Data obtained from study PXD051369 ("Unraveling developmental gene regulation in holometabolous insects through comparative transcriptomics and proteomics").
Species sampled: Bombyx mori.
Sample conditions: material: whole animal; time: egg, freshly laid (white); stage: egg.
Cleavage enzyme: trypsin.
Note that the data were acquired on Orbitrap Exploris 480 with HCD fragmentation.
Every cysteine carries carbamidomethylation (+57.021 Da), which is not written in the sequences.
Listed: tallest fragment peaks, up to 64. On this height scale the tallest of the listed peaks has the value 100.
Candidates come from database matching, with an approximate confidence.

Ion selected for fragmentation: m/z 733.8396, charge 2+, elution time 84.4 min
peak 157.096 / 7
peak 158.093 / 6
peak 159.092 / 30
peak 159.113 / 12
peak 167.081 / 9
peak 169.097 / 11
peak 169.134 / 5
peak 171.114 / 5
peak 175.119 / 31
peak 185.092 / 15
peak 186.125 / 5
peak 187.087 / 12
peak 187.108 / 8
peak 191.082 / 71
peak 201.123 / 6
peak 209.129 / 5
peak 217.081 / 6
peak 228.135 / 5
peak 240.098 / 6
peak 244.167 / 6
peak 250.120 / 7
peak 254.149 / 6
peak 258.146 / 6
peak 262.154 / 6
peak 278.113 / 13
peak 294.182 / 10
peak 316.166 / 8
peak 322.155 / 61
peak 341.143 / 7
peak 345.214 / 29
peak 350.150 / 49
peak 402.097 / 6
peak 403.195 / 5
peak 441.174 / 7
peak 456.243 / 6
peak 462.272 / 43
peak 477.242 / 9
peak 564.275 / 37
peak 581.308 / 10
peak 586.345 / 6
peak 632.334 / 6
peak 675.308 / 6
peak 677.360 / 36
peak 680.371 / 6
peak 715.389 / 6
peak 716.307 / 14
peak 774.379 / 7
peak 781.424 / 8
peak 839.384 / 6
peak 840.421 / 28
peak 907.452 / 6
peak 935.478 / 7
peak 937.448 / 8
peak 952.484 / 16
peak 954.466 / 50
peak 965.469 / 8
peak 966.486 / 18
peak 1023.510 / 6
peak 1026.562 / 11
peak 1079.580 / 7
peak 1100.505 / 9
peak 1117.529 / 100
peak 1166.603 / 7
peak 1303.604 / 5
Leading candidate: YWYNYLSSQSR (very strong)
Mods: none
Molecular formula: C68H91N17O20
Monoisotopic mass: 1465.6626 Da
Error: +1.4 ppm
Explained intensity: 50%
Bond coverage: 9 of 10
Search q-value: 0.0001
Precursor neutral mass: 1465.665 Da
Order not shown by the fragments: S8-Q9
Interpreted peaks: y1 175.12, y2 262.15, y4 477.24, y5 564.28, y6 677.36, y7 840.42, y8 954.47, y9 1117.53, y10 1303.60, b2 350.15, y1-NH3 158.09, y8-NH3 937.45, y9-NH3 1100.51, a2 322.16, internal-LS 201.12, internal-YN-CO 250.12, internal-YN 278.11, imm W 159.09